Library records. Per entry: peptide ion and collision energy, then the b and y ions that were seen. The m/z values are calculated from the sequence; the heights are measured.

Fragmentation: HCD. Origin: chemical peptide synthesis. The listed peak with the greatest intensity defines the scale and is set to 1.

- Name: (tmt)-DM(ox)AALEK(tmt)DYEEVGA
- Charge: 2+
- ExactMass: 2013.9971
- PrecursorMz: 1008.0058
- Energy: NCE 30
         m/z       Height          Ion
     147.076         0.01           y2
     246.145         0.02           y3
     345.197         0.37           b1
     375.187         0.01           y4
     492.233         0.06           b2
     563.270         0.06           b3
     617.349         0.10         b7^2
     634.307         0.09           b4
     667.293         0.01           y6
     674.863         0.76         b8^2
     747.391         0.07           b5
     756.394         0.13         b9^2
     820.916         0.35        b10^2
     876.433         0.13           b6
     885.437         1.00        b11^2
     934.971         0.79        b12^2
     963.482         0.23        b13^2
    1139.578         0.10           y8
    1268.621         0.07           y9
    1348.718         0.02           b8
    1381.705         0.05          y10
    1452.742         0.04          y11
    1523.779         0.04          y12
    1670.814         0.02          y13
END

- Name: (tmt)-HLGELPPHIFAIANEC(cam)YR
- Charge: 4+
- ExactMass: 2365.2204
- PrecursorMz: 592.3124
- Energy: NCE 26
         m/z       Height          Ion
     175.119         0.04           y1
     240.660         0.03         b2^2
     249.610         0.03         y3^2
     269.171         0.11         b3^2
     333.692         0.30         b4^2
     338.182         0.10           y2
     367.229         0.17           b1
     370.880         0.50         b8^3
     371.153         0.07         y5^2
     390.234         0.31         b5^2
     406.671         0.10         y6^2
     408.575         0.39         b9^3
     438.761         0.15         b6^2
     457.598         0.33        b10^3
     480.313         0.04           b2
     481.277         0.70        b11^3
     498.213         0.25           y3
     518.971         0.07        b12^3
     555.817         0.46         b8^2
     572.266         0.03         y9^2
     612.359         0.18         b9^2
     627.255         0.24           y4
     666.377         0.17           b4
     685.893         0.23        b10^2
     721.411         1.00        b11^2
     741.298         0.48           y5
     777.953         0.40        b12^2
     779.461         0.17           b5
     794.390         0.33        y13^2
     812.336         0.44           y6
     813.472         0.20        b13^2
     870.493         0.06        b14^2
     925.420         0.14           y7
     996.457         0.11           y8
    1143.525         0.14           y9
END

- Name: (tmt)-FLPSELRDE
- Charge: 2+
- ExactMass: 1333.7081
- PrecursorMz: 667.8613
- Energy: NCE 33
         m/z       Height          Ion
     263.087         0.07           y2
     377.239         0.69           b1
     490.323         0.82           b2
     532.273         0.82           y4
     536.821         0.36         b7^2
     594.335         0.55         b8^2
     674.407         0.20           b4
     803.450         1.00           b5
     845.400         0.95           y7
     916.534         0.17           b6
     958.484         0.47           y8
END

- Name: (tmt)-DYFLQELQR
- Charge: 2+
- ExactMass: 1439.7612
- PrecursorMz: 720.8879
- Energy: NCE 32
         m/z       Height          Ion
     175.119         0.77           y1
     303.178         0.10           y2
     345.197         0.80           b1
     416.262         0.55           y3
     508.260         0.34           b2
     545.304         0.13           y4
     655.329         0.76           b3
     673.363         0.20           y5
     768.413         0.67           b4
     786.447         0.27           y6
     896.472         0.58           b5
     933.515         0.32           y7
    1025.514         1.00           b6
    1096.579         0.90           y8
    1138.598         0.36           b7
    1266.657         0.27           b8
END

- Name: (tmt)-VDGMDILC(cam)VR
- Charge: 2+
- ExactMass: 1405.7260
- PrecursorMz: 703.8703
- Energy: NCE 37
         m/z       Height          Ion
     175.119         0.53           y1
     274.187         0.12           y2
     329.239         0.22           b1
     434.218         0.07           y3
     444.266         0.40           b2
     501.287         0.09           b3
     547.302         0.05           y4
     632.328         0.06           b4
     660.386         0.68           y5
     747.354         1.00           b5
     775.413         0.07           y6
     860.439         0.40           b6
     963.475         0.65           y8
     973.523         0.27           b7
    1078.502         0.31           y9
    1133.553         0.10           b8
    1232.622         0.10           b9
END

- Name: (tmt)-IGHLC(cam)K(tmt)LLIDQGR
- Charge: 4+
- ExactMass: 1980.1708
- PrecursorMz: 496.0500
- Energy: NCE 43
         m/z       Height          Ion
     175.119         0.21           y1
     232.140         0.06           y2
     269.171         0.48         b3^2
     325.713         0.12         b4^2
     343.254         0.21           b1
     360.199         0.89           y3
     389.907         0.39         b6^3
     400.276         1.00           b2
     405.728         0.19         b5^2
     427.602         0.14         b7^3
     465.297         0.02         b8^3
     475.226         0.22           y4
     537.335         0.83           b3
     584.357         0.06         b6^2
     586.372         0.09         y8^2
     588.310         0.27           y5
     640.899         0.03         b7^2
     650.419         0.11           b4
     666.387         0.14         y9^2
     701.394         0.16           y6
     722.929         0.05        y10^2
     810.449         0.01           b5
     814.478         0.07           y7
END

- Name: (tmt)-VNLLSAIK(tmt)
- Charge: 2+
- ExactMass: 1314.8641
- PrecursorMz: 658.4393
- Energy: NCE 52
         m/z       Height          Ion
     329.239         0.60           b1
     376.276         0.40           y1
     443.282         1.00           b2
     489.360         0.13           y2
     556.366         0.32           b3
     560.397         0.07           y3
     647.429         0.08           y4
     669.450         0.15           b4
     756.482         0.11           b5
     760.513         0.03           y5
     827.519         0.02           b6
END

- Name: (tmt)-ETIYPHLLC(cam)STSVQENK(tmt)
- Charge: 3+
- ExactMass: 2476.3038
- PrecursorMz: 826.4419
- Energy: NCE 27
         m/z       Height          Ion
     359.213         0.04           b1
     376.276         0.29           y1
     485.763         1.00         b6^2
     490.319         0.25           y2
     542.305         0.68         b7^2
     573.345         0.10           b3
     598.847         0.44         b8^2
     619.361         0.27           y3
     678.863         0.33         b9^2
     722.379         0.14        b10^2
     736.408         0.40           b4
     747.420         0.56           y4
     754.403         0.05        y11^2
     772.903         0.10        b11^2
     816.419         0.17        b12^2
     846.488         0.23           y5
     865.953         0.11        b13^2
     871.459         0.11        y13^2
     929.982         0.23        b14^2
     933.520         0.24           y6
     970.520         0.13           b6
     994.503         0.13        b15^2
    1034.568         0.14           y7
    1121.600         0.23           y8
    1281.631         0.23           y9
    1394.715         0.15          y10
    1507.799         0.05          y11
END

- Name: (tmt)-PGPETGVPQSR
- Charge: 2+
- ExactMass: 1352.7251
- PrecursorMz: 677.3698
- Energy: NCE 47
         m/z       Height          Ion
     175.119         0.96           y1
     262.151         0.28           y2
     327.223         0.06           b1
     384.244         0.72           b2
     390.210         0.06           y3
     481.297         0.02           b3
     487.262         1.00           y4
     514.262         0.02        y10^2
     586.331         0.10           y5
     610.340         0.48           b4
     643.352         0.22           y6
     711.387         0.29           b5
     744.400         0.39           y7
     768.409         0.91           b6
     867.477         0.21           b7
     873.442         0.05           y8
     970.495         0.16           y9
    1027.517         0.18          y10
END

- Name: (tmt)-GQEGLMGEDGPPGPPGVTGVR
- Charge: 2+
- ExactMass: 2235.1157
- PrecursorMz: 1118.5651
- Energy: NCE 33
         m/z       Height          Ion
     175.119         0.13           y1
     287.192         0.06           b1
     331.209         0.04           y3
     415.250         0.11           b2
     432.257         0.06           y4
     517.293         0.02        y11^2
     531.325         0.01           y5
     544.293         0.21           b3
     588.346         0.02           y6
     601.314         0.11           b4
     685.399         0.05           y7
     714.398         0.20           b5
     782.452         0.13           y8
     839.473         0.04           y9
     845.439         0.16           b6
     902.460         0.05           b7
     936.526         0.08          y10
    1031.503         0.10           b8
    1033.579         0.11          y11
    1090.600         1.00          y12
    1146.530         0.71           b9
    1203.551         0.13          b10
    1205.627         0.06          y13
    1300.604         0.04          b11
    1334.670         0.01          y14
    1391.691         0.06          y15
    1454.678         0.04          b13
    1522.732         0.04          y16
    1692.837         0.03          y18
END

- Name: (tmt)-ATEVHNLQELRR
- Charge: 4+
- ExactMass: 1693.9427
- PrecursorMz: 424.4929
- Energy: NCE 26
         m/z       Height          Ion
     175.119         0.09           y1
     222.656         0.46         y3^2
     301.207         0.03           b1
     351.206         0.03         y5^2
     355.869         0.58         y8^3
     384.216         0.14         b5^2
     388.891         0.42         y9^3
     402.255         0.10           b2
     407.748         0.17         y6^2
     441.238         0.18         b6^2
     444.304         0.01           y3
     464.770         1.00         y7^2
     465.588         0.02        y11^3
     497.780         0.09         b7^2
     507.618         0.04        b11^3
     531.298         0.77           b3
     533.299         0.65         y8^2
     561.809         0.07         b8^2
     582.833         0.08         y9^2
     626.330         0.16         b9^2
     630.366         0.39           b4
     647.355         0.02        y10^2
     697.879         0.05        y11^2
     767.425         0.01           b5
END

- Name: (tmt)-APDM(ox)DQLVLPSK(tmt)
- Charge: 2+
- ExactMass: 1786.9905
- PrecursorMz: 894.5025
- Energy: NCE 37
         m/z       Height          Ion
     301.207         0.42           b1
     376.276         0.17           y1
     398.260         0.01           b2
     463.308         0.05           y2
     513.287         0.27           b3
     560.361         1.00           y3
     660.322         0.01           b4
     673.445         0.36           y4
     772.513         0.12           y5
     775.349         0.05           b5
     885.597         0.05           y6
     903.408         0.04           b6
    1013.656         0.05           y7
    1016.492         0.05           b7
    1115.560         0.04           b8
    1128.683         0.02           y8
    1228.645         0.03           b9
END